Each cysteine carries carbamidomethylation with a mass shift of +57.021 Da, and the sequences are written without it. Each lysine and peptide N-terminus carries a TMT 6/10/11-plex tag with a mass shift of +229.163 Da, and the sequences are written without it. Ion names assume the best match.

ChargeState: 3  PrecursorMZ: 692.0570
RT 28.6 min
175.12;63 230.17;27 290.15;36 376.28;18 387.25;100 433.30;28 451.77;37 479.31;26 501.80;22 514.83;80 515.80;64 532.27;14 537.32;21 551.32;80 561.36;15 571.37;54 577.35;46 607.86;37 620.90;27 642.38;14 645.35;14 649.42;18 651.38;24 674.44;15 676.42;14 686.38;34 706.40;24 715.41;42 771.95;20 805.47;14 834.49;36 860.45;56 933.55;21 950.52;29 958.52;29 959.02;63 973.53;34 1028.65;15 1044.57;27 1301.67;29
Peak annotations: 175.12: y1 +R | 290.15: y2 +D | 532.27: y4 +LE | 645.35: y5 +L | 860.45: y7 +SQ | 973.53: y8 +L | 1044.57: y9 +A | 1301.67: y11 +EQ | 387.25: b3²⁺ +KAD | 451.77: b4²⁺ +E | 515.80: b5²⁺ +Q | 551.32: b6²⁺ +A | 607.86: b7²⁺ +L | 651.38: b8²⁺ +S | 715.41: b9²⁺ +Q | 771.95: b10²⁺ +L | 950.52: b13²⁺ +LED | 642.38: b8-H2O²⁺ | 706.40: b9-H2O²⁺ | 686.38: prec-NH3³⁺ | 230.17: tag ion
Putative peptide: KADEQALSQLLEDR
Match probability: 99%
Mods: only the fixed ones
Elemental formula: C83[13C]8H154N22[15N]2O30
Theoretical neutral mass: 2073.1472 Da
Backbone bonds with an ion: 10 of 13
Order taken from the database: K1-D3, L11-E12

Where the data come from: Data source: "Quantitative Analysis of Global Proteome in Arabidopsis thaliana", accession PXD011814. The sample derives from Arabidopsis thaliana. Enzyme used for proteolysis: trypsin. The instrument in this experiment was Q Exactive; ions were fragmented by HCD.